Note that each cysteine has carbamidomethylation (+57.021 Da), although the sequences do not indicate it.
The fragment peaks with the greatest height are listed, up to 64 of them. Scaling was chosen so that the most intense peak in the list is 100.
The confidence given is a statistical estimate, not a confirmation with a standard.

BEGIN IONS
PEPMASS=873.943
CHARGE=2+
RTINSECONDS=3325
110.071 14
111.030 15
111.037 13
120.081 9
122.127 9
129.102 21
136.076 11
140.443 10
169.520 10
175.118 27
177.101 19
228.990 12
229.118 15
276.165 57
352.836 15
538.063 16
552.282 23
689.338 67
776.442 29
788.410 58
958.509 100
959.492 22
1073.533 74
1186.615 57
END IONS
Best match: GFIDQIDGIVHFETR
Confidence in the match: 0.99
Competing matches: none found
Modifications: none
Monoisotopic mass: 1745.8737 Da
Bonds covered: 8 of 14
Protein: COP9 signalosome complex subunit 4 (COPS4, Q9BT78)
Location: 350-364
Species: Homo sapiens
Observed mass: 1745.871 Da
Residues the ladder does not order: G1-Q5, G8-I9, F12-E13
Fragment matches: 110.071 -> immonium H, 120.081 -> immonium F, 175.118 -> y1, 177.101 -> a2, 229.118 -> internal-ID, 276.165 -> y2, 552.282 -> y4, 689.338 -> y5, 788.410 -> y6, 958.509 -> y8, 959.492 -> b9, 1073.533 -> y9, 1186.615 -> y10

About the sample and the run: Sampled organism(s): Homo sapiens. Fragment ions were generated by HCD.